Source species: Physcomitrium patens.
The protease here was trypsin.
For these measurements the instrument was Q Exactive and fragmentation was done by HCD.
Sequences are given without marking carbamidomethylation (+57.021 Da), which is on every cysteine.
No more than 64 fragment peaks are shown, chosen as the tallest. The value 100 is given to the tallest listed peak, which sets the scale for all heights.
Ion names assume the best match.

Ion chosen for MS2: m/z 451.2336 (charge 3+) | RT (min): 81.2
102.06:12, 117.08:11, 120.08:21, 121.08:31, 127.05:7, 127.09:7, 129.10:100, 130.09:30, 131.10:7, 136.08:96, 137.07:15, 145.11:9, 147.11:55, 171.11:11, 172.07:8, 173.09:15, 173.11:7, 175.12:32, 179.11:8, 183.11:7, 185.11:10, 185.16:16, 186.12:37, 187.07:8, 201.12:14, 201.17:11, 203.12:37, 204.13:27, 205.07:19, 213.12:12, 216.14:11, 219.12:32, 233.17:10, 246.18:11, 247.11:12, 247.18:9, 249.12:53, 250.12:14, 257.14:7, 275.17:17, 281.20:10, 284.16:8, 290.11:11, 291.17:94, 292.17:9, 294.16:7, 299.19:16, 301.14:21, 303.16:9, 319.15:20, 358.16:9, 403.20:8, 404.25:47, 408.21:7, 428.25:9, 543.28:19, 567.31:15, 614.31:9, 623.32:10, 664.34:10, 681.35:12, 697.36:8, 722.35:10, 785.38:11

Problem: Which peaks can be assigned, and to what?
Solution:
147.11 y1
204.13 y2
291.17 y3
404.25 y4
567.31 y5
284.16 y5^2+
681.35 y6
186.12 b2
428.25 b4
543.28 b5
614.31 b6
785.38 b8
129.10 y1-H2O
130.09 y1-NH3
664.34 y6-NH3
281.20 b3-H2O
358.16 internal LED
102.06 imm(E)
136.08 imm(Y)

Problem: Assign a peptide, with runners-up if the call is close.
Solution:
- GKLEDAGNYLSGK | confident, 99%

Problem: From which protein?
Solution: Uncharacterized protein (LOC112279820, A0A2K1KWK7), residues 99 to 111; number of other genes with the same peptide: 1.